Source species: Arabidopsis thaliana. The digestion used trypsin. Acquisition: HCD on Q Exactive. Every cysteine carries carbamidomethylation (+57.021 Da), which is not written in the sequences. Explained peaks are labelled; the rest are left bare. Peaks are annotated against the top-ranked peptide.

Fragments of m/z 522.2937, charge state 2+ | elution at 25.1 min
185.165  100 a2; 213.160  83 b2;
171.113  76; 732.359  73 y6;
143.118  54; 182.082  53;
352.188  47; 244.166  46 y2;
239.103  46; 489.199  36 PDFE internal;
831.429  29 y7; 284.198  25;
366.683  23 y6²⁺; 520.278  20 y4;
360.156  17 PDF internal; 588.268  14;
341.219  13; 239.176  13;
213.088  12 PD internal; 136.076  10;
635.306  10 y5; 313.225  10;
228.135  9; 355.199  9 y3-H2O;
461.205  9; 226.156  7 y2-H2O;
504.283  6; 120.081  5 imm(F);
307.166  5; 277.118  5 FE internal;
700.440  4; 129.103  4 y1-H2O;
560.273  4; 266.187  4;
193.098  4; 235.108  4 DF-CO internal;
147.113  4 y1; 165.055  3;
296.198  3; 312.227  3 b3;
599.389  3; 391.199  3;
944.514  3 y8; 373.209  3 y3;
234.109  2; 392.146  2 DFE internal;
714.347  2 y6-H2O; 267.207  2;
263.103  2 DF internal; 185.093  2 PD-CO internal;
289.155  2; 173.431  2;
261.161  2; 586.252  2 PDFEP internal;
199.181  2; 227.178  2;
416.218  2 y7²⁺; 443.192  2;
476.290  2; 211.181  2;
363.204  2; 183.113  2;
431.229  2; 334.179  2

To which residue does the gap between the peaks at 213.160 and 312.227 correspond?
Spacing 99.067 -> valine (V), residue mass 99.068.

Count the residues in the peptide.
It has 9 residues.

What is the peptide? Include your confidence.
#1 VIVPDFEPK (firm, 99%)

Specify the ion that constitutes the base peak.
The peak at m/z 185.165 is a2: the first 2 residues (VI), charge 1+, minus CO.

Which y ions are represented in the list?
y1, y2, y3, y4, y5, y6, y7 and y8.

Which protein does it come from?
Ubiquitin-activating enzyme E1 2 (UBA2, P92974), residues 819 to 827; it is shared, with other genes numbering 1.

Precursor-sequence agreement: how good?
Error in ppm: +2.8 (calculated m/z 522.2922).